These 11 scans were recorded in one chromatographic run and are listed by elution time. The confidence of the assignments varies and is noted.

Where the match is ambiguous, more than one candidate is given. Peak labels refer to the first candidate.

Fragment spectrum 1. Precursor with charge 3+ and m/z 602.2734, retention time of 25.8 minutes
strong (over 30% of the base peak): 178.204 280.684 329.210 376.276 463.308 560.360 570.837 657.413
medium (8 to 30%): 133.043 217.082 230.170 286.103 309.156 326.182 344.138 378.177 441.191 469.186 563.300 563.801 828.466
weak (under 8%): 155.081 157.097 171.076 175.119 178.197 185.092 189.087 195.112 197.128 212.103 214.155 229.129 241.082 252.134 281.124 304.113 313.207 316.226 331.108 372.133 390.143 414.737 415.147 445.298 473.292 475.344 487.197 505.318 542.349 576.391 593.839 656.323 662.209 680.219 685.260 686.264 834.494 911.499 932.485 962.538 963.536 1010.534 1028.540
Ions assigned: imm. C(cam) 133.043 | int. PG 155.081 | int. SP-CO 157.097 | int. SP 185.092 | a_2 189.087 | int. PP 195.112 | int. PGG 212.103 | b_2 217.082 | whole tag 230.170 | int. PPG 252.134 | y_3(2+) 280.684 | b_3-H2O 286.103 | b_3 304.113 | int. PPGG 309.156 | y_4(2+) 329.210 | int. PGGC[+57.0215] 372.133 | y_1 376.276 | b_4-H2O 415.147 | y_2-H2O 445.298 | y_2 463.308 | int. PPGGC[+57.0215] 469.186 | y_3-H2O 542.349 | y_3 560.360 | y_9(2+) 563.300 | y_4 657.413 | b_6-H2O 662.209 | b_6 680.219 | y_8-H2O 1010.534 | y_8 1028.540
Best hit: TDSEC[+57.0215]SPPGGC[+57.0215]PPSK[+229.1629]
Posterior probability: 0.99

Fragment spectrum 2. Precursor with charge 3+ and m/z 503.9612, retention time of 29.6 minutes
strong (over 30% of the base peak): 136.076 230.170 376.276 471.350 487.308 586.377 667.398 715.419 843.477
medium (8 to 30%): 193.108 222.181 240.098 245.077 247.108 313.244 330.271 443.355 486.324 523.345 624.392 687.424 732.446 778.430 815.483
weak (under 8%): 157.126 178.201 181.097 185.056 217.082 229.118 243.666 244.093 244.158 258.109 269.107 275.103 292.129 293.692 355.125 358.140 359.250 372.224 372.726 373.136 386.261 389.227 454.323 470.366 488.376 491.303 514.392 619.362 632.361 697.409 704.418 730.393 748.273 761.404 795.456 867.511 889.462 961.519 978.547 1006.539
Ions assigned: imm. Y 136.076 | int. DE-CO 217.082 | int. LD 229.118 | whole tag 230.170 | int. EQ-H2O 240.098 | y_2-NH3(2+) 244.158 | int. DE 245.077 | int. EQ 258.109 | int. QY 292.129 | b_3(2+) 293.692 | a_1 330.271 | int. DEQ-H2O 355.125 | y_1-NH3 359.250 | int. DEQ 373.136 | y_1 376.276 | a_2 443.355 | b_2-NH3 454.323 | b_2 471.350 | y_2-H2O 486.324 | y_2-NH3 487.308 | b_3 586.377 | y_3 667.398 | a_4 687.424 | b_4-H2O 697.409 | b_4 715.419 | y_4-NH3 778.430 | y_4 795.456 | a_5 815.483 | b_5 843.477 | a_6 978.547 | b_6 1006.539
Best hit: K[+229.1629]LDEQYQK[+229.1629]
Posterior probability: 0.80
Next best: [+229.1629]-KLDEQYQK[+229.1629] 0.10

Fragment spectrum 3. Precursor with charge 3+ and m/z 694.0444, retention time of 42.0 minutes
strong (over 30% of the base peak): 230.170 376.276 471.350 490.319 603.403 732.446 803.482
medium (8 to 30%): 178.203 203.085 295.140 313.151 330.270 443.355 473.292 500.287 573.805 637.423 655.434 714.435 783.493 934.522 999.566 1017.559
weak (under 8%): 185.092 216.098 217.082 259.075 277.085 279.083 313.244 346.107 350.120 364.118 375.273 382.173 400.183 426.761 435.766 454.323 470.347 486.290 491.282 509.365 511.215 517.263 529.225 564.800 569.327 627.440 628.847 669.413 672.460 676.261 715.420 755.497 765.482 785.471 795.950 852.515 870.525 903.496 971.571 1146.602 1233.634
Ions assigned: int. PS 185.092 | int. MA 203.085 | int. SQ 216.098 | int. SE 217.082 | whole tag 230.170 | int. EM[+15.9949]-H2O 259.075 | int. EM[+15.9949] 277.085 | int. M[+15.9949]M 279.083 | int. PSQ-H2O 295.140 | int. PSQ 313.151 | a_1 330.270 | int. SEM[+15.9949]-H2O 346.107 | int. M[+15.9949]MA 350.120 | int. SEM[+15.9949] 364.118 | y_1 376.276 | int. PSQS 400.183 | b_6-H2O(2+) 426.761 | b_6(2+) 435.766 | a_2 443.355 | b_2-NH3 454.323 | b_2 471.350 | y_2-NH3 473.292 | y_2 490.319 | b_7-H2O(2+) 491.282 | b_7(2+) 500.287 | int. PSQSE 529.225 | b_8-H2O(2+) 564.800 | b_8(2+) 573.805 | y_3 603.403 | a_4 627.440 | b_4-H2O 637.423 | b_4 655.434 | int. PSQSEM[+15.9949] 676.261 | y_4-H2O 714.435 | y_4-NH3 715.420 | y_4 732.446 | a_5 755.497 | b_5-H2O 765.482 | b_5 783.493 | y_5-H2O 785.471 | y_5 803.482 | b_6-H2O 852.515 | b_6 870.525 | y_6 934.522 | a_7 971.571 | b_7 999.566 | y_7-CH4SO 1017.559 | b_8 1146.602 | y_9-CH4SO 1233.634
Best hit: K[+229.1629]LPSQSEM[+15.9949]MAEINK[+229.1629]
Posterior probability: 0.90
Next best: [+229.1629]-KLPSQSEM[+15.9949]MAEINK[+229.1629] 0.05

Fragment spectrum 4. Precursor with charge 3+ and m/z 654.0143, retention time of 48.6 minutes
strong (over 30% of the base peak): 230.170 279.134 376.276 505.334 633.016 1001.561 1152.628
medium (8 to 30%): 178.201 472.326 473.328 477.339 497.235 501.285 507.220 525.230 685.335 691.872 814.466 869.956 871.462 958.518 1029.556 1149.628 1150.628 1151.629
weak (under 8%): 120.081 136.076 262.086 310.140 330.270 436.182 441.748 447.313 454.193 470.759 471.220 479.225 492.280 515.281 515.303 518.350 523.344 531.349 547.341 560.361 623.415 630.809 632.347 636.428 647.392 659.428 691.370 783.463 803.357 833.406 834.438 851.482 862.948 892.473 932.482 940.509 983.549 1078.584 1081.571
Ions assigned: imm. F 120.081 | whole tag 230.170 | y_1 376.276 | y_2-H2O 505.334 | b_3 515.303 | y_2 523.344 | precursor-CH4SO(3+) 632.347 | y_3 636.428
Best hit: [+229.1629]-AVDSSSM[+15.9949]REDLFK[+229.1629] isolated at M+1
Posterior probability: 0.35

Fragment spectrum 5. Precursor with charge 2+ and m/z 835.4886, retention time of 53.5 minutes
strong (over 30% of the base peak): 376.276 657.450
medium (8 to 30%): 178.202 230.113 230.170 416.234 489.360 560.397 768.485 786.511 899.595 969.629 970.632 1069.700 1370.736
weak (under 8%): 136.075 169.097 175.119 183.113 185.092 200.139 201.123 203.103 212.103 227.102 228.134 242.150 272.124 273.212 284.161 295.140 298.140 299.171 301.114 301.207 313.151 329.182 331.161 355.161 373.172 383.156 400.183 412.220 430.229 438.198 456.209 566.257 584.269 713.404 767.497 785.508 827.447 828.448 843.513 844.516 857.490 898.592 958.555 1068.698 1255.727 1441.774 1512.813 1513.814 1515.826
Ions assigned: int. PA 169.097 | int. VT-H2O 183.113 | int. TT-H2O 185.092 | int. QV-CO 200.139 | int. VT 201.123 | int. TT 203.103 | int. TQ-H2O 212.103 | int. QV 228.134 | int. TQ 230.113 | whole tag 230.170 | int. LQ 242.150 | b_3 272.124 | int. QVA 299.171 | int. TTQ-H2O 313.151 | int. TQV 329.182 | int. TTQ 331.161 | b_4-H2O 355.161 | b_4 373.172 | y_1 376.276 | int. VTTQ 430.229 | b_5-H2O 456.209 | y_2 489.360 | y_3 560.397 | b_6-H2O 584.269 | y_4 657.450 | y_5-NH3 768.485 | y_5 785.508 | y_6 898.592 | y_7 969.629 | y_8 1068.698
Best hit: GDVTTQVALQPALK[+229.1629]
Posterior probability: 0.99

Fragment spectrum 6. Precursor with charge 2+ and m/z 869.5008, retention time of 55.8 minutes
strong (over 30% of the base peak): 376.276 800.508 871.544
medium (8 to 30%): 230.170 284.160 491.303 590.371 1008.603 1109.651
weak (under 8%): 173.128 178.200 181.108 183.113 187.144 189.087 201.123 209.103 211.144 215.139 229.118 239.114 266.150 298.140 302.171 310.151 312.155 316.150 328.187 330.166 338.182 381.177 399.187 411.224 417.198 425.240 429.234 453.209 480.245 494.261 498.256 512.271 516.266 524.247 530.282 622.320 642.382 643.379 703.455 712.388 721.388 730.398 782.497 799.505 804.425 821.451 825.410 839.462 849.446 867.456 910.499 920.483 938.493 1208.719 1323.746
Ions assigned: a_2 173.128 | int. HA-CO 181.108 | b_2-H2O 183.113 | int. TL-CO 187.144 | int. ST 189.087 | b_2 201.123 | int. HA 209.103 | int. PL 211.144 | int. TL 215.139 | int. LD 229.118 | whole tag 230.170 | int. TH 239.114 | b_3-H2O 284.160 | int. DVT-H2O 298.140 | b_3 302.171 | int. THA 310.151 | int. TLD-H2O 312.155 | int. DVT 316.150 | int. LDV 328.187 | int. TLD 330.166 | int. VTH 338.182 | y_1 376.276 | int. STLD 417.198 | int. PLVD 425.240 | int. TLDV 429.234 | int. DVTH 453.209 | y_2 491.303 | b_5-H2O 512.271 | b_5 530.282 | y_3 590.371 | y_4 703.455 | b_7-H2O 712.388 | b_7 730.398 | y_5-H2O 782.497 | y_5 800.508 | a_8 839.462 | b_8-H2O 849.446 | b_8 867.456 | y_6 871.544 | a_9 910.499 | b_9-H2O 920.483 | b_9 938.493 | y_7 1008.603 | y_8 1109.651 | y_9 1208.719 | y_10 1323.746
Best hit: LSTLDVTHAPLVDK[+229.1629]
Posterior probability: 0.99

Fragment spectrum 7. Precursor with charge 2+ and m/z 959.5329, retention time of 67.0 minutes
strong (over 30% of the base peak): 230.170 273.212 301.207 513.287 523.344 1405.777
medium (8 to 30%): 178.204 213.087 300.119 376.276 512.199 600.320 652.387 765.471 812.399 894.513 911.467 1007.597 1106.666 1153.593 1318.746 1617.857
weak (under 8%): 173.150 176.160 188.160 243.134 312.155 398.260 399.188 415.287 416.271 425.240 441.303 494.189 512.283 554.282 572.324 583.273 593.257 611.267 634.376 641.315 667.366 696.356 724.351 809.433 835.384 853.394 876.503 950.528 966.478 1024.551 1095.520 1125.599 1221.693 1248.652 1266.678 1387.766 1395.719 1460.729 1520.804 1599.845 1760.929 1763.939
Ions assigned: int. PN[+0.9840] 213.087 | whole tag 230.170 | int. LE 243.134 | a_1 273.212 | int. PN[+0.9840]S 300.119 | b_1 301.207 | int. PDV 312.155 | y_1 376.276 | b_2 398.260 | int. SPDV 399.188 | int. PDVL 425.240 | int. PN[+0.9840]SPD 512.199 | b_3 513.287 | y_2 523.344 | int. PDVLE 554.282 | a_4 572.324 | b_4 600.320 | int. PN[+0.9840]SPDV 611.267 | y_3-H2O 634.376 | y_3 652.387 | int. PDVLEI 667.366 | y_4 765.471 | y_12(2+) 809.433 | b_6 812.399 | y_5-H2O 876.503 | y_5 894.513 | b_7 911.467 | precursor-H2O(2+) 950.528 | y_6 1007.597 | b_8 1024.551 | y_7 1106.666 | a_9 1125.599 | b_9 1153.593 | y_8 1221.693 | b_10 1266.678 | y_9 1318.746 | y_10-H2O 1387.766 | b_11 1395.719 | y_10 1405.777 | y_11 1520.804 | y_12-H2O 1599.845 | y_12 1617.857
Best hit: [+229.1629]-APN[+0.9840]SPDVLEIEFK[+229.1629]
Posterior probability: 0.99

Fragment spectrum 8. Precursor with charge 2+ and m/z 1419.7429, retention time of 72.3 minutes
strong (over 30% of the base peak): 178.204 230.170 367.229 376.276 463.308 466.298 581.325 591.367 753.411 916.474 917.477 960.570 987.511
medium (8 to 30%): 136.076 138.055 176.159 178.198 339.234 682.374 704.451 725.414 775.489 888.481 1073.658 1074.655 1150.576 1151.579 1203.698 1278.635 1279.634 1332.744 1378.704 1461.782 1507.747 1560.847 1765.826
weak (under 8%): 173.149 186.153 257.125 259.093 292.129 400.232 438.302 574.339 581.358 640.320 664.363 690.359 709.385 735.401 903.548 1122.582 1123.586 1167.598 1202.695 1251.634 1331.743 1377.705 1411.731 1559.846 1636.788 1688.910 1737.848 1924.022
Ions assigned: imm. Y 136.076 | whole tag 230.170 | int. GQA 257.125 | int. EE 259.093 | int. YQ 292.129 | a_1 339.234 | b_1 367.229 | y_1 376.276 | a_2 438.302 | y_2 463.308 | b_2 466.298 | y_3-NH3 574.339 | b_3 581.325 | y_3 591.367 | b_4-H2O 664.363 | b_4 682.374 | y_4 704.451 | a_5 725.414 | b_5-H2O 735.401 | b_5 753.411 | y_5 775.489 | a_6 888.481 | y_6 903.548 | b_6 916.474 | y_14-NH3(2+) 917.477 | y_7 960.570 | b_7 987.511 | y_8 1073.658 | y_8+i 1074.655 | a_8 1122.582 | a_8+i 1123.586 | b_8 1150.576 | b_8+i 1151.579 | y_9 1202.695 | y_9+i 1203.698 | b_9 1278.635 | b_9+i 1279.634 | y_10 1331.743 | y_10+i 1332.744 | b_10 1377.705 | b_10+i 1378.704 | y_12 1559.846 | y_12+i 1560.847
Best hit: [+229.1629]-HVDTAYAYQVEEEIGQAIQSK[+229.1629] isolated at M+1
Posterior probability: 0.98

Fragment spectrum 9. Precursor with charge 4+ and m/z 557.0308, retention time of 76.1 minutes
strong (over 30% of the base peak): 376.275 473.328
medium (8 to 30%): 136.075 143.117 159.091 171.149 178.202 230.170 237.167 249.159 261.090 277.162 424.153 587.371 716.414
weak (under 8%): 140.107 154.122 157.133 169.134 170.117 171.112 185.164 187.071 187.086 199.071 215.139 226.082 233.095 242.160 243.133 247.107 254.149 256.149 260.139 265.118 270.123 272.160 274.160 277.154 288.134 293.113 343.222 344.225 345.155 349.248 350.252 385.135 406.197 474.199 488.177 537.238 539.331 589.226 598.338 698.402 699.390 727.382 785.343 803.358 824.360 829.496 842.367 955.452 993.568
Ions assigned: imm. Y 136.075 | a_2 143.117 | imm. W 159.091 | b_2 171.112 | int. GE 187.071 | int. IT 215.139 | whole tag 230.170 | int. ME-CO 233.095 | y_2(2+) 237.167 | int. LE 243.133 | int. YL-CO 249.159 | b_3-H2O 254.149 | int. TW-CO 260.139 | int. ME 261.090 | int. EY-CO 265.118 | int. TW-H2O 270.123 | b_3 272.160 | int. YL 277.154 | int. TW 288.134 | int. EY 293.113 | int. TWG 345.155 | y_1 376.275 | int. EYL 406.197 | int. MEY 424.153 | y_2 473.328 | int. TWGE 474.199 | int. WGED 488.177 | int. LMEY 537.238 | y_3 587.371 | y_4-H2O 698.402 | y_4-NH3 699.390 | y_4 716.414 | y_5 829.496 | b_8-H2O 842.367 | b_9-H2O 955.452
Best hit: GITWGEDTLMEYLENPK[+229.1629]
Posterior probability: 0.90

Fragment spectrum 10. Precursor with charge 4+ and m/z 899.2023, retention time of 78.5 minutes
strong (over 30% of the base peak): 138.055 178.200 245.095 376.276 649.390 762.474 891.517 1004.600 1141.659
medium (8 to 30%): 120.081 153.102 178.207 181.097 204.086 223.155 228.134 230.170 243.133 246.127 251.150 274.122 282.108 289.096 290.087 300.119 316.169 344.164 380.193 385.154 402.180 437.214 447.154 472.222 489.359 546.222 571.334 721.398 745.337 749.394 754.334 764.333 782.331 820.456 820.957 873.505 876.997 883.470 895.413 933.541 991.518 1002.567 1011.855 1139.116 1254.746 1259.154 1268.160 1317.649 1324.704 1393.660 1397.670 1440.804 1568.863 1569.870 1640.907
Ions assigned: int. HI-CO 223.155 | int. VQ 228.134 | whole tag 230.170 | int. IE 243.133 | int. PM[+15.9949] 245.095 | int. C[+57.0215]I-CO 246.127 | int. HI 251.150 | int. C[+57.0215]I 274.122 | b_3-H2O 282.108 | int. QC[+57.0215] 289.096 | b_3 300.119 | int. PM[+15.9949]V 344.164 | y_1 376.276 | int. EHI 380.193 | int. QC[+57.0215]I 402.180 | int. GEHI 437.214 | b_4 447.154 | int. PM[+15.9949]VQ 472.222 | y_2 489.359 | b_5 546.222 | y_7(2+) 571.334 | y_3 649.390 | int. PM[+15.9949]VQC[+57.0215]I 745.337 | y_4 762.474 | y_13(2+) 820.456 | y_13(2+)+i 820.957 | y_5-H2O 873.505 | y_14(2+) 876.997 | y_5 891.517 | y_15(2+) 933.541 | y_6 1004.600 | y_7 1141.659 | y_8 1254.746 | y_21-NH3(2+) 1259.154 | y_10 1440.804 | y_12 1568.863 | y_12+i 1569.870
Best hit: SDPM[+15.9949]VQC[+57.0215]IIEESGEHIIAGAGELHLEIC[+57.0215]LK[+229.1629]
Posterior probability: 0.99

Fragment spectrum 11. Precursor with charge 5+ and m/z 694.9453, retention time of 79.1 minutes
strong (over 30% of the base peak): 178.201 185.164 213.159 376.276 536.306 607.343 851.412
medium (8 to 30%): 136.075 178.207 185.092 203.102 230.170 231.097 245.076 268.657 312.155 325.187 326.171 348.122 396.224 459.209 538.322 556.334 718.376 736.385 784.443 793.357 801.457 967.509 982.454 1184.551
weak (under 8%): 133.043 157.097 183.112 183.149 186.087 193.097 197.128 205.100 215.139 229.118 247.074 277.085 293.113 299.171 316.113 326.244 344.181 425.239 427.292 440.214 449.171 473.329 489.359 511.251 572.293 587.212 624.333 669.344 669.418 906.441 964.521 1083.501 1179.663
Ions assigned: imm. C(cam) 133.043 | imm. Y 136.075 | int. TT-H2O 185.092 | a_2 185.164 | int. NA 186.087 | int. IT-H2O 197.128 | int. TT 203.102 | b_2 213.159 | int. IT 215.139 | int. ID 229.118 | whole tag 230.170 | int. TE 231.097 | int. DE 245.076 | int. MD 247.074 | y_2(2+) 268.657 | int. M[+15.9949]E 277.085 | int. YE 293.113 | int. INA 299.171 | int. DEA 316.113 | int. PIN 325.187 | int. IDP 326.171 | b_3 326.244 | int. ITE 344.181 | int. AM[+15.9949]E 348.122 | y_1 376.276 | int. PINA 396.224 | b_4 427.292 | int. DPIN 440.214 | int. TTMD 449.171 | int. TEID 459.209 | y_2 536.306 | b_5-H2O 538.322 | b_5 556.334 | y_3 607.343 | b_6 669.418 | y_4-H2O 718.376 | y_4 736.385 | b_7 784.443 | y_5 851.412 | y_6 982.454 | y_7 1083.501 | b_11 1179.663 | y_8 1184.551
Best hit: VIITEIDPINALQAAM[+15.9949]EGYEVTTMDEAC[+57.0215]K[+229.1629]
Posterior probability: 0.98

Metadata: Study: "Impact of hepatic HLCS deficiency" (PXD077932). Species sampled: Mus musculus. Conditions of this sample: run type: fraction series; material: liver; genotype: Hlcs floxed; time: 24 h fasted; tmt mix: eGFP-injected control and iCre-injected Hlcs liver knockout; fraction: 14. Digestion was done with trypsin. The spectra come from Orbitrap Fusion Lumos, and fragmentation was by HCD.